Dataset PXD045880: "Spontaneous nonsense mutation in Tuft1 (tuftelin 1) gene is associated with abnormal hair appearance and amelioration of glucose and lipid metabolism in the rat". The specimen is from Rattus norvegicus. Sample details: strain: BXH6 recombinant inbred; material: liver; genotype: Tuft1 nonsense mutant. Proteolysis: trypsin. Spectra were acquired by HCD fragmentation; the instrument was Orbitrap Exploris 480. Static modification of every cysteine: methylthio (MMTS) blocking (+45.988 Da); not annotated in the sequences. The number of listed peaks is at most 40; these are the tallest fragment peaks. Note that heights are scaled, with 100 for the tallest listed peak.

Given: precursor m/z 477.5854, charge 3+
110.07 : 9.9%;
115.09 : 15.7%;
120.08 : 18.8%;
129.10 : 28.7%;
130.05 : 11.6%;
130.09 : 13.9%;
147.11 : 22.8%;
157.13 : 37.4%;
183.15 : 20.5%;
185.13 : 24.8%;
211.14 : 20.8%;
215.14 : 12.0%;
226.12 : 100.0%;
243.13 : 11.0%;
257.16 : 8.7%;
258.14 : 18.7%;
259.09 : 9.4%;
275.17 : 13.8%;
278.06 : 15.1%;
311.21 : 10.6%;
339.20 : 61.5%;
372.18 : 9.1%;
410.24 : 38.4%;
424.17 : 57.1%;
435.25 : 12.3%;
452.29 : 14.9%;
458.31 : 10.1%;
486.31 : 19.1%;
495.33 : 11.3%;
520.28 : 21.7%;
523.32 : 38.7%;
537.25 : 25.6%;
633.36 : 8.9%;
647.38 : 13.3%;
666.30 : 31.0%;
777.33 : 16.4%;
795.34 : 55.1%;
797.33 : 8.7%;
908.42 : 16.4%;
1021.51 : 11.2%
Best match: LAPQILEEICQK - 0.99
Mods: only the fixed ones; Elemental formula: C62H107N15O19S2; Precursor error: +2.4 ppm; Backbone bonds with an ion: 9 of 11; Order not fixed by the main ion series: L1-A2, P3-Q4
Fragment matches: y1-H2O+ at 129.10, y1-NH3+ at 130.09, y1+ at 147.11, a2+ at 157.13, b2+ at 185.13, int. LE-CO at 215.14, int. PQ at 226.12, int. LE at 243.13, y2-H2O+ at 257.16, y2-NH3+ at 258.14, int. EE at 259.09, y2+ at 275.17, int. CQ at 278.06, int. PQI at 339.20, int. LEE at 372.18, b4+ at 410.24, y3+ at 424.17, int. PQIL at 452.29, a5+ at 495.33, b5+ at 523.32, y4+ at 537.25, y5+ at 666.30, y6-H2O+ at 777.33, y6+ at 795.34, y7+ at 908.42, y8+ at 1021.51